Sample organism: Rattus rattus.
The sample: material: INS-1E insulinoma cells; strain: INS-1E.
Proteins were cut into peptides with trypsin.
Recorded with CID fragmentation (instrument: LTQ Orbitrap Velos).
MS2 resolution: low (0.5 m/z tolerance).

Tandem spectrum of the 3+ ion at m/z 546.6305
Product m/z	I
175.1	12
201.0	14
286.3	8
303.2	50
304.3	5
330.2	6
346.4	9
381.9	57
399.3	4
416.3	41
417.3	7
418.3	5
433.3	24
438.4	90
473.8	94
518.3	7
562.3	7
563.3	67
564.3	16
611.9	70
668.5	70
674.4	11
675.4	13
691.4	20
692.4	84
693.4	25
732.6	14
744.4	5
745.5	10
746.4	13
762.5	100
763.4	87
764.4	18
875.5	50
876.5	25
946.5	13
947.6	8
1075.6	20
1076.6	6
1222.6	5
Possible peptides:
- [iTRAQ8plex]-QEEALAEFLQR (prob. 0.99)
Molecular formula: C65[13C]7H116N19[15N]O23; Calculated monoisotopic mass: 1636.8727 Da; Error: -1.9 ppm; Matched intensity: 86%; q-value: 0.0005; Measured neutral mass: 1636.870 Da; Residues whose order the peaks leave open: none
Assigned peaks: b4 at 762.5, b6++ at 473.8, b5++ at 438.4, y5 at 692.4, b8++ at 611.9, b9++ at 668.5, y4 at 563.3, b4++ or y6++ at 381.9, b5 at 875.5, y2 at 303.2, y3 at 416.3, y5 isotope at 693.4, b1 at 433.3, b7 at 1075.6, b3 at 691.4, y4 isotope at 564.3, b10++ at 732.6, y6-NH3 at 746.4, b6 at 946.5, y5-NH3 at 675.4, y1 at 175.1, y5-H2O or b3-NH3 at 674.4, y6-H2O or b4-NH3 at 745.5, b3++ at 346.4, y2-NH3 at 286.3, y8 at 947.6, b2 at 562.3, y3 isotope at 417.3, y9 at 1076.6, b8 at 1222.6, b4-H2O at 744.4, y3-NH3 at 399.3